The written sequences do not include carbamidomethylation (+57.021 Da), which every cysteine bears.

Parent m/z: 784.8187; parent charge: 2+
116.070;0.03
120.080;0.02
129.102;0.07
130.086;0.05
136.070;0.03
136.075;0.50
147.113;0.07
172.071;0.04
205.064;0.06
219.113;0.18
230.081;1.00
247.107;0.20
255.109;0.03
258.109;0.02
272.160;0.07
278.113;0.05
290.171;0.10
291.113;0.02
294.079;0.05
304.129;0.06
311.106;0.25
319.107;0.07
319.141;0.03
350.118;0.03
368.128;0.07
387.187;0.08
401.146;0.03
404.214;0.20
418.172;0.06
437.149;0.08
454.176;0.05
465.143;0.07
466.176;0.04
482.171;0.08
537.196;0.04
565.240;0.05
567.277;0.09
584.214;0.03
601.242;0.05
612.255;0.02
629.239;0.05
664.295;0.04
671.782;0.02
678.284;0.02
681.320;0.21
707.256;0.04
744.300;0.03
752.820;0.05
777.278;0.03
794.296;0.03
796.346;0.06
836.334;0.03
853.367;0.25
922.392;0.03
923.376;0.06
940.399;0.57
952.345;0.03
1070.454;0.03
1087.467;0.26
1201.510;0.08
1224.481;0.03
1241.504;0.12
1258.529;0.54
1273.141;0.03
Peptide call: YM(ox)GNFSGDNYNE(me)K 90%
Formula: C67H93N17O25S; Monoisotopic mass: 1567.6249 Da; Order not shown by the fragments: Y1-M2
Fragment annotation: 120.080 Imm-F; 129.102 y1-H2O+; 130.086 y1-NH3+; 136.075 Imm-Y; 147.113 y1+; 172.071 int. GN; 205.064 int. M(ox)G; 247.107 b2-CH4SO+; 258.109 int. NE(me); 272.160 y2-H2O+; 278.113 int. NY; 290.171 y2+; 304.129 b3-CH4SO+; 311.106 b2+; 319.107 int. M(ox)GN; 319.141 int. GNF; 350.118 b3-H2O+; 368.128 b3+; 387.187 y3-NH3+; 404.214 y3+; 418.172 b4-CH4SO+; 454.176 a4+; 465.143 b4-NH3+; 466.176 int. M(ox)GNF; 482.171 b4+; 565.240 b5-CH4SO+; 567.277 y4+; 601.242 a5+; 629.239 b5+; 664.295 y5-NH3+; 681.320 y5+; 752.820 parent-CH4SO++; 796.346 y6+; 836.334 y7-NH3+; 853.367 y7+; 922.392 y8-H2O+; 923.376 y8-NH3+; 940.399 y8+; 1087.467 y9+; 1201.510 y10+; 1241.504 y11-NH3+; 1258.529 y11+

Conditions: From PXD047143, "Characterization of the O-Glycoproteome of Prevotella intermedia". Sampled organism(s): Prevotella intermedia ATCC 25611 = DSM 20706. The sample: strain: ATCC 25611. For digestion, trypsin was used. The experiment used Orbitrap Fusion Lumos as its mass spectrometer.